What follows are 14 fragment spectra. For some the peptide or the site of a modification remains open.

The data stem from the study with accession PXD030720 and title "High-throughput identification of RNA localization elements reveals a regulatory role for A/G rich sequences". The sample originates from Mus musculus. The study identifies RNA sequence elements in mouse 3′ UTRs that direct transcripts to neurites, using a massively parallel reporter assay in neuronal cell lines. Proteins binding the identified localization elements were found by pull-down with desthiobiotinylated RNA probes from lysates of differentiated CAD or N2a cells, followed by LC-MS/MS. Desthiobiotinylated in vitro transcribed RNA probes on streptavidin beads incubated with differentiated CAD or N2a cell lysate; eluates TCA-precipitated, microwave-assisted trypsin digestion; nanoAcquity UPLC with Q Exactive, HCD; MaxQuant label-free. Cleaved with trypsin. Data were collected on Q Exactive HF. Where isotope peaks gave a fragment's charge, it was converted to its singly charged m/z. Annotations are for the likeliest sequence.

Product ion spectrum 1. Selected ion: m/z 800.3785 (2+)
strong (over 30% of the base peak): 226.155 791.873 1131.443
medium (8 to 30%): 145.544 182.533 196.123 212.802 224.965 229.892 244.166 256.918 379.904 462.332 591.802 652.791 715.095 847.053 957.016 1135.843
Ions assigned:
y2 +PK 244.166
b9 1131.443
y2-H2O 226.155
precursor-NH3++ 791.873
Peptide matches:
1. EEREDDIDEPKPK (60%)

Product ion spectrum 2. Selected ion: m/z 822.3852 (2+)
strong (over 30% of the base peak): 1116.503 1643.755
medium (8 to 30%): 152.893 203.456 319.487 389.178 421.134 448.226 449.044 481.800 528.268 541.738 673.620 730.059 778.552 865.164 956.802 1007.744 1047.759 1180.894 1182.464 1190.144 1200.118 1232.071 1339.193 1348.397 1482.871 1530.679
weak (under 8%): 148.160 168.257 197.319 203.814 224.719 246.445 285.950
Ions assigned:
y10 1116.503
y14 1530.679
b5 528.268
precursor 1643.755
Peptide matches:
1. LPTSEPEADTETEPK (60%)

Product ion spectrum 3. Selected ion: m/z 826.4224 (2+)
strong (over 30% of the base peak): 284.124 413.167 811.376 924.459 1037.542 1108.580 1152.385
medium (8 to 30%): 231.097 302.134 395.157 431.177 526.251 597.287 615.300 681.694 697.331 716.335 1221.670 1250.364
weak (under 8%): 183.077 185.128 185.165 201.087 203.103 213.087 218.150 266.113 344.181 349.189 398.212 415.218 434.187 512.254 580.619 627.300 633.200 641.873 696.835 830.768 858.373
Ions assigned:
y2 +AK 218.150
y3 +M 349.189
y4 +Y 512.254
y6 +AN 697.331
y7 +N 811.376
y8 +L 924.459
y9 +I 1037.542
y10 +A 1108.580
y11 +I 1221.670
b2 +EA 201.087
b3 +T 302.134
b4 +E 431.177
b6 +IA 615.300
b2-H2O 183.077
b3-H2O 284.124
b4-H2O 413.167
b5-H2O 526.251
b6-H2O 597.287
int. IA 185.128
int. TE-CO 203.103
int. TE-H2O 213.087
int. TE 231.097
int. TEI 344.181
int. ATEI 415.218
Peptide matches:
1. EATEIAILNANYMAK (99%)
Modified residues: none | Molecular formula: C72H118N18O24S | Source protein: Glycine dehydrogenase (decarboxylating), mitochondrial (Gldc, Q91W43) | Residues: 833-847 | Order not shown by the fragments: E1-A2, A10-N11, A14-K15

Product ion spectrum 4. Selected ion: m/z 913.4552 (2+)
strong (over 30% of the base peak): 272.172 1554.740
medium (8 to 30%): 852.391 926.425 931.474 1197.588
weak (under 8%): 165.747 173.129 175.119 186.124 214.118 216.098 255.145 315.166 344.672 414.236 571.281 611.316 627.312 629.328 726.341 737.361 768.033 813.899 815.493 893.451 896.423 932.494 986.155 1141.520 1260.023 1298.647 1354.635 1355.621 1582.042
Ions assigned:
y1 +R 175.119
y2 +P 272.172
y5 +PSD 571.281
y11 1197.588
b3 +TVN 315.166
b4 +V 414.236
b6 +NT 629.328
b15 1554.740
y2-NH3 255.145
b6-H2O 611.316
b9-H2O 893.451
a2 173.129
int. VN-CO 186.124
int. VN 214.118
int. NT 216.098
int. PGQSEK 627.312
Peptide matches:
1. TVNVNTPGQSEKPSDPR (90%)
Modified residues: none | Molecular formula: C75H124N24O29 | Source protein: Zinc finger CCCH domain-containing protein 4 (Zc3h4, Q6ZPZ3) | Residues: 1057-1073 | Order not shown by the fragments: T1-N3, N5-T6, P7-K12, P13-D15

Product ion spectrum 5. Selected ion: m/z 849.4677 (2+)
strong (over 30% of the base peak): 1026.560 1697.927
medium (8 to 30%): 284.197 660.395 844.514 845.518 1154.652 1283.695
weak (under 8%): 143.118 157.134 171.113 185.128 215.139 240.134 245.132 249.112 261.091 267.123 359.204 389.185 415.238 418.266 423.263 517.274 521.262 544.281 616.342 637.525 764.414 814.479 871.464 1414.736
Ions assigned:
y3 +PSR 359.204
y5 +GT 517.274
y6 +V 616.342
y8 +VV 814.479
y10 +PD 1026.560
y11 +K 1154.652
y12 +E 1283.695
y13 +M 1414.736
y14++ +L 764.414
b2 +AV 171.113
b3 +L 284.197
b4 +M 415.238
b5 +E 544.281
a2 143.118
precursor 1697.927
int. LM 245.132
int. ME 261.091
int. MEK 389.185
Peptide matches:
1. AVLMEKPDVVVGTPSR (99%)
Modified residues: none | Molecular formula: C74H128N20O23S | Source protein: Probable ATP-dependent RNA helicase DDX56 (Ddx56, Q9D0R4) | Residues: 129-144 | Order not shown by the fragments: A1-V2, P7-D8, G12-T13, P14-R16

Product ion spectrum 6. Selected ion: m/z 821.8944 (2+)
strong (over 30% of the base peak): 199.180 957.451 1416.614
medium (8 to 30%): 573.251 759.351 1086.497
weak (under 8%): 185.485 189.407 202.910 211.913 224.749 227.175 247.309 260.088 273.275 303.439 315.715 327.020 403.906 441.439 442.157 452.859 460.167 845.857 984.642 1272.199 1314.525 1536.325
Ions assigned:
y6 759.351
y8 +PT 957.451
y9 +E 1086.497
y13 1416.614
b2 +LI 227.175
a2 199.180
int. SGD 260.088
Peptide matches:
1. LISGDAEPTPEQEEK (90%)
Modified residues: none | Molecular formula: C69H111N17O29 | Source protein: E3 ubiquitin-protein ligase MYCBP2 (Mycbp2, Q7TPH6) | Residues: 3984-3998 | Order not shown by the fragments: S3-A6, P8-T9, P10-K15

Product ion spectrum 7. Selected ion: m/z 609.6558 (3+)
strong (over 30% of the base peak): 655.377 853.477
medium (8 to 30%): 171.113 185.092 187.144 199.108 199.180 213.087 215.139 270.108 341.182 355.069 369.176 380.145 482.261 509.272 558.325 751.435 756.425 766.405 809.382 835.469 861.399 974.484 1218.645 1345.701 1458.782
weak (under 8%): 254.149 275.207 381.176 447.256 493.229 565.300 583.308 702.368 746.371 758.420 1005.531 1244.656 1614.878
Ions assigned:
y2 +KK 275.207
y5 +PGE 558.325
y6 +P 655.377
y7 +T 756.425
y8 +P 853.477
y11 +YDL 1244.656
y12 +T 1345.701
y13 +I 1458.782
y15 +GV 1614.878
b2 +DP 213.087
b3 +G 270.108
b4 +V 369.176
b5 +I 482.261
b6 +T 583.308
b7 +Y 746.371
b8 +D 861.399
b9 +L 974.484
y8-H2O 835.469
b6-H2O 565.300
a2 185.092
a4 341.182
int. PT-CO 171.113
int. IT-CO 187.144
int. PT 199.108
int. IT 215.139
int. PGV 254.149
int. TYD 380.145
int. PPGE 381.176
int. ITYD 493.229
int. PPGEK 509.272
Peptide matches:
1. DPGVITYDLPTPPGEKK (95%)
Modified residues: none | Molecular formula: C83H131N19O27 | Source protein: Valine--tRNA ligase (Vars1, Q9Z1Q9) | Residues: 273-289 | Order not shown by the fragments: D1-P2, P13-E15

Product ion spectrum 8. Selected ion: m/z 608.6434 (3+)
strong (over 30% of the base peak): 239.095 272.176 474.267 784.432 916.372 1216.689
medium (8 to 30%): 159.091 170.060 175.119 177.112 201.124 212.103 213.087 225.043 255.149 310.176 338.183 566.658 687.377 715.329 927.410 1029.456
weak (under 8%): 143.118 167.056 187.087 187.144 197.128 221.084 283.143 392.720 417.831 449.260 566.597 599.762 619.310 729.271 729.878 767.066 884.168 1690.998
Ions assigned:
y1 +R 175.119
y4 +GLE 474.267
y6 +NV 687.377
y7 +P 784.432
y7++ 392.720
y8++ +L 449.260
b6 715.329
b8 +PD 927.410
int. VTH 338.183
Peptide matches:
1. VVTHMM[Oxidation]PDLPNVGLER (50%)
2. VVTHM[Oxidation]MPDLPNVGLER (40%)
These differ only in where the modification sits.
Source protein: Elongator complex protein 3 (Elp3, Q9CZX0) | Residues: 281-296

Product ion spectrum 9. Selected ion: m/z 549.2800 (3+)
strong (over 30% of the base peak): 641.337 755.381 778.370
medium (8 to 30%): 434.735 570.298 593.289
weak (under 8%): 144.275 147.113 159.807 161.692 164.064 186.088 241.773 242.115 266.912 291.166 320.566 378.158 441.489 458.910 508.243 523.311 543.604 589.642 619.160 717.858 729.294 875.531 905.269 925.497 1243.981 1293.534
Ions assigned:
y1 +K 147.113
y3 +GS 291.166
y6 +STN 593.289
y8 +GQ 778.370
b6 570.298
b7 +A 641.337
b8 +N 755.381
b9++ +L 434.735
precursor-NH3+++ 543.604
int. AN 186.088
int. PGS 242.115
Peptide matches:
1. RTAPGSANLGQSTNGSK (99%)
Modified residues: none | Molecular formula: C65H112N24O26 | Source protein: UPF0711 protein C18orf21 homolog (Q5XFZ0) | Residues: 142-158 | Order not shown by the fragments: R1-S6, G10-Q11, S12-N14, G15-S16

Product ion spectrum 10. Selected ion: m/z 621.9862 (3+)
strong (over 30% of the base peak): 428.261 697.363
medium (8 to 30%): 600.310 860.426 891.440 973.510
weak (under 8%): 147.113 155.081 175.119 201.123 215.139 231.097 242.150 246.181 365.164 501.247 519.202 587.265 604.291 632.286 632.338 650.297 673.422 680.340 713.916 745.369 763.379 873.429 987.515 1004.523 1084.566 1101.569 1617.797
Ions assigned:
y1 +R 175.119
y4 +GPV 428.261
y6 +GD 600.310
y7 +P 697.363
y8 +Y 860.426
y9 +L 973.510
y10 +Q 1101.569
b7 650.297
b8 +I 763.379
b9 +Q 891.440
b10 +L 1004.523
y7-NH3 680.340
b6-H2O 519.202
b7-H2O 632.286
b8-H2O 745.369
b9-H2O 873.429
int. PG 155.081
int. SI 201.123
int. IQ 242.150
Peptide matches:
1. MGGFGSIIQLYPGDGPVR (90%)
Modified residues: none | Molecular formula: C84H130N22O24S | Source protein: tRNA (adenine(58)-N(1))-methyltransferase non-catalytic subunit TRM6 (Trmt6, Q8CE96) | Residues: 222-239 | Order not shown by the fragments: M1-I7, G13-D14, G15-V17

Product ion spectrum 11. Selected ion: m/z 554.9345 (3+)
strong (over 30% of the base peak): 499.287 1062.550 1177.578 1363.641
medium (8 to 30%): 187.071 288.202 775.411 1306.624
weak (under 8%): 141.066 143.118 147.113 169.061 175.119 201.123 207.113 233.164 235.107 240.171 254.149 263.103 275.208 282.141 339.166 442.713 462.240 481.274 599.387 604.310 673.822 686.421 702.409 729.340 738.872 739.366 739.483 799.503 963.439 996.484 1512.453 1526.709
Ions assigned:
y1 +R 175.119
y2 +L 288.202
y6 775.411
y8 +MR 1062.550
y9 +D 1177.578
y10 +E 1306.624
y11 +G 1363.641
y12++ +L 738.872
b2 +EG 187.071
b2-H2O 169.061
b4-H2O 339.166
y12++ iso1 739.366
Peptide matches:
1. EGLGEDMRPFNELR (99%)
Modified residues: none | Molecular formula: C70H111N21O24S | Source protein: Protein TANC1 (Tanc1, Q0VGY8) | Residues: 1319-1332 | Order not shown by the fragments: E1-G2, M7-R8, P9-E12

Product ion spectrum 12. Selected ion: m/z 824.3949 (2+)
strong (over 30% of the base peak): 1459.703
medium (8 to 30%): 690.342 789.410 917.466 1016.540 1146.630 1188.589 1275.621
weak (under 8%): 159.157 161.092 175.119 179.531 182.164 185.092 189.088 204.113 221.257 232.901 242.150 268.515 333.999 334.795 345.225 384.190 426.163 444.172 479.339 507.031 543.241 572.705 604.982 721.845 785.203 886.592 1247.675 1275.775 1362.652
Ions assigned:
y1 +R 175.119
y3 +AV 345.225
y6 +TED 690.342
y7 +V 789.410
y8 +Q 917.466
y9 +V 1016.540
y11 +GD 1188.589
y12 +S 1275.621
y13 +S 1362.652
y14 +P 1459.703
b2 +ST 189.088
y14-NH3++ 721.845
a2 161.092
int. PS 185.092
int. PSSGD 444.172
int. PSSGDV 543.241
Peptide matches:
1. STPSSGDVQVTEDAVR (99%)
Modified residues: none | Molecular formula: C66H110N20O29 | Source protein: General transcription factor IIF subunit 1 (Gtf2f1, Q3THK3) | Residues: 436-451 | Order not shown by the fragments: S1-T2, G6-D7, T11-D13, A14-V15

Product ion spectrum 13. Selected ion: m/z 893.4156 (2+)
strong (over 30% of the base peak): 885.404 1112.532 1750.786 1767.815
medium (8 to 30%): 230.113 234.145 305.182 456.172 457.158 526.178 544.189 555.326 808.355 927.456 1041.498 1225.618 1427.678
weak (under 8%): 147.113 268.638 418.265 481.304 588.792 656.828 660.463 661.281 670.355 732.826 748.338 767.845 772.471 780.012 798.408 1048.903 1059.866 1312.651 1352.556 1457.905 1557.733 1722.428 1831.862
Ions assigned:
y1 +K 147.113
y2 +S 234.145
y3 +A 305.182
y4 +L 418.265
y5 +H 555.326
y6 +D 670.355
y7 +Q 798.408
y8 +E 927.456
y9 +N 1041.498
y10 +A 1112.532
y11 +L 1225.618
y12 +S 1312.651
y12++ 656.828
y13 +D 1427.678
b2 +QT 230.113
b4-H2O 456.172
b4-NH3 457.158
b5-NH3 544.189
b14-H2O++ 767.845
Peptide matches:
1. QTEDSLANEQDHLASK (99%)
Modified residues: none | Molecular formula: C72H116N22O31 | Source protein: Kinectin (Ktn1, Q61595) | Residues: 621-636 | Order not shown by the fragments: Q1-T2

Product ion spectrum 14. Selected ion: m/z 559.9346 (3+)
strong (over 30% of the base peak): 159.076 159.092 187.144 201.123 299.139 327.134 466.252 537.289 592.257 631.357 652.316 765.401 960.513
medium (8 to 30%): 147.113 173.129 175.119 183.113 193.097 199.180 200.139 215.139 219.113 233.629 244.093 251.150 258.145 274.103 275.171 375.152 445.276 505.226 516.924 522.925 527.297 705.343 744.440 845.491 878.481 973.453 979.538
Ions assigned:
y1 +K 147.113
y4 +DNE 505.226
y5 +S 592.257
y6 +L 705.343
b8 973.453
y2-H2O 258.145
Imm-W 159.092
Peptide matches:
1. KLGEMWNNLSDNEK (90%)
Modified residues: none | Molecular formula: C71H112N20O25S | Source protein: High mobility group protein B3 (Hmgb3, O54879) | Residues: 126-139 | Order not shown by the fragments: K1-N8, D11-E13